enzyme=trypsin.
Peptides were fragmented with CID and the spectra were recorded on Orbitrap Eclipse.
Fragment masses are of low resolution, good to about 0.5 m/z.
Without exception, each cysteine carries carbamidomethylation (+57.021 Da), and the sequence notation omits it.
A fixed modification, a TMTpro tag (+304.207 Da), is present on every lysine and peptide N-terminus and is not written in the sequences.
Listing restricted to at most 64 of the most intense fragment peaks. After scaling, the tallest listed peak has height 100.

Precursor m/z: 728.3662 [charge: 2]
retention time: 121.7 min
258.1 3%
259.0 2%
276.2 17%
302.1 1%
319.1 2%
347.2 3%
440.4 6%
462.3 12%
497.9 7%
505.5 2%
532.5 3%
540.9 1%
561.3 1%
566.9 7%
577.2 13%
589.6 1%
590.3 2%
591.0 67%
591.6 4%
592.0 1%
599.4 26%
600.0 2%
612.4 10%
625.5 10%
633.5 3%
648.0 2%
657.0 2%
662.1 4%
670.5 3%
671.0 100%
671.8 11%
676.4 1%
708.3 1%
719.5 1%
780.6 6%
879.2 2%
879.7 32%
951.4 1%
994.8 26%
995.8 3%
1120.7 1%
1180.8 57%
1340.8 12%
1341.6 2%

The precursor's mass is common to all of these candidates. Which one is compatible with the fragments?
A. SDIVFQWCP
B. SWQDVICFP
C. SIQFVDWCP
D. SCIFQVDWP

C

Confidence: 99%
Matched peaks: y2-H2O at 258.1, y2 at 276.2, y3 at 462.3, b2 at 505.5, y4 at 577.2, b3 at 633.5, b4 at 780.6, b5 at 879.7, b6 at 994.8, b6 isotope at 995.8, b7 at 1180.8, b8 at 1340.8, b8 isotope at 1341.6